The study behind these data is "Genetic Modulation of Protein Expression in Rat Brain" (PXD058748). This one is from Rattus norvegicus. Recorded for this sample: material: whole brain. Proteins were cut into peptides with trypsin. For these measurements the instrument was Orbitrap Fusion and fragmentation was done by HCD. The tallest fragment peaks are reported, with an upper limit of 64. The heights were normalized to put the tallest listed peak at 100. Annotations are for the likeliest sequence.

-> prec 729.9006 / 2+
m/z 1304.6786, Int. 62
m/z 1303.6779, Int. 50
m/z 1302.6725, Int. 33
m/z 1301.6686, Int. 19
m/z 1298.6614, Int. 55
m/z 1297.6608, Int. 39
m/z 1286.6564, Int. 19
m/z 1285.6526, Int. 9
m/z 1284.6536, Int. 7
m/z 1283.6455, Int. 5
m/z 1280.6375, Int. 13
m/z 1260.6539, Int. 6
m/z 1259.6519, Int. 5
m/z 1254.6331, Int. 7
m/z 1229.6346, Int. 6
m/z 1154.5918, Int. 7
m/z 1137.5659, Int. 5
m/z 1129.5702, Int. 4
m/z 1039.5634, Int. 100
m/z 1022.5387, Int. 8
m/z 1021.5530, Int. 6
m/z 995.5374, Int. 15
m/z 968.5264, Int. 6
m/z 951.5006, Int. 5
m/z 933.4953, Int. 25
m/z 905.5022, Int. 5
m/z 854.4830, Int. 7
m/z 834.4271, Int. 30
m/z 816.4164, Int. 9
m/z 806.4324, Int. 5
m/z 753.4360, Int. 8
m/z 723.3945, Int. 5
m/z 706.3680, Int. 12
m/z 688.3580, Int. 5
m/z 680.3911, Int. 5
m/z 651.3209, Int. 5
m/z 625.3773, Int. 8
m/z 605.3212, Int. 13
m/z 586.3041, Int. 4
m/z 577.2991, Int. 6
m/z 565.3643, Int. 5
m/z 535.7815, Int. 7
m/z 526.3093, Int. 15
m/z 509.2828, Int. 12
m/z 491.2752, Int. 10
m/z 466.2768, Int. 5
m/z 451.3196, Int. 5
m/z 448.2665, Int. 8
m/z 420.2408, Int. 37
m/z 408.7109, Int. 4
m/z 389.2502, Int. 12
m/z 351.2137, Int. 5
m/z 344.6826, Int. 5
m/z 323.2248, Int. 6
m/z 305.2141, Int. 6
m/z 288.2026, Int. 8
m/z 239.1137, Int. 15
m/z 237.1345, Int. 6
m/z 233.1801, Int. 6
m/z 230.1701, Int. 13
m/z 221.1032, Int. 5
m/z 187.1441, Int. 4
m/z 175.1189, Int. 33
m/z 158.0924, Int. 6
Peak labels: y_1 +R 175.1189 | y_2 +L 288.2026 | y_3 +T 389.2502 | y_4 +H 526.3093 | y_5 +V 625.3773 | y_6 +Q 753.4360 | y_7 +T 854.4830 | y_8 +N 968.5264 | y_9 +A 1039.5634 | b_1 +[TMTpro]-D 420.2408 | b_2 +A 491.2752 | b_3 +N 605.3212 | b_4 +T 706.3680 | b_5 +Q 834.4271 | b_6 +V 933.4953 | b_7++ +H 535.7815 | b_8++ +T 586.3041 | y_1-NH3 158.0924 | y_4-NH3 509.2828 | y_8-NH3 951.5006 | y_9-H2O 1021.5530 | y_9-NH3 1022.5387 | b_4-H2O 688.3580 | b_5-H2O 816.4164 | b_8-H2O++ 577.2991 | a_5 806.4324 | a_6 905.5022 | internal HT-H2O 221.1032 | internal VH 237.1345 | internal HT 239.1137 | intact tag 305.2141
Candidate peptides:
#1 [TMTpro]-DANTQVHTLR - 0.99
Formula: C55[13C]7H104N18[15N]2O20; Precursor error: -3.1 ppm; Order not shown by the fragments: none